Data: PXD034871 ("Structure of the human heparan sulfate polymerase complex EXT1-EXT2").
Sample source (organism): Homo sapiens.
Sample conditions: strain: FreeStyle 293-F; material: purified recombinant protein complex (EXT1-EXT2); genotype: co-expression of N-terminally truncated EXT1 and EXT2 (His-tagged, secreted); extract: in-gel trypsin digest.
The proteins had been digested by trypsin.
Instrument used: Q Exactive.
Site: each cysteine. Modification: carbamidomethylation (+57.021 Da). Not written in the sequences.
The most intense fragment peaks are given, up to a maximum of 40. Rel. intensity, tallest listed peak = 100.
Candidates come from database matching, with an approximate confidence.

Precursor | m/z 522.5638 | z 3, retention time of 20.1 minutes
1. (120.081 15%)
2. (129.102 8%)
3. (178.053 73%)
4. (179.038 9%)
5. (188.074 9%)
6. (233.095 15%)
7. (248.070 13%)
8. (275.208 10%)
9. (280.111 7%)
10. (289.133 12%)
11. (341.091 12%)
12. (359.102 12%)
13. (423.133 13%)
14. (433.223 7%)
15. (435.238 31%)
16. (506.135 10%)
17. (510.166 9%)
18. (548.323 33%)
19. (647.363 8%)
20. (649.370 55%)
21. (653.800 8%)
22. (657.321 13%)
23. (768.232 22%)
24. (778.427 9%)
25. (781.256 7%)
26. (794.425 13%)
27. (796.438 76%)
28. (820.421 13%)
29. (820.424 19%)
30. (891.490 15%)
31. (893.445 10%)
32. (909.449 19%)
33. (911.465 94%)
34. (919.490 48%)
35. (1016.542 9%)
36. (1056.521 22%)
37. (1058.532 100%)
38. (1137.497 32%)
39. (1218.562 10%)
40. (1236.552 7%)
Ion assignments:
* 275.208 = y2 +KK
* 435.238 = y3 +C
* 548.323 = y4 +L
* 649.370 = y5 +T
* 796.438 = y6 +F
* 911.465 = y7 +D
* 1058.532 = y8 +F
* 1218.562 = y9 +C
* 129.102 = y1-H2O
* 778.427 = y6-H2O
* 233.095 = a2
* 248.070 = int(SC)
* 289.133 = int(CK)
* 423.133 = int(CFD)
* 510.166 = int(SCFD)
* 120.081 = F immonium
Leading candidate: MESCFDFTLCKK, 99%
PTMs: only the fixed ones
Chemical formula: C67H104N16O21S3
Theoretical neutral mass: 1564.6724 Da
Protein's organism: Homo sapiens
Precursor neutral mass: 1564.670 Da
Residues whose order the peaks leave open: M1-S3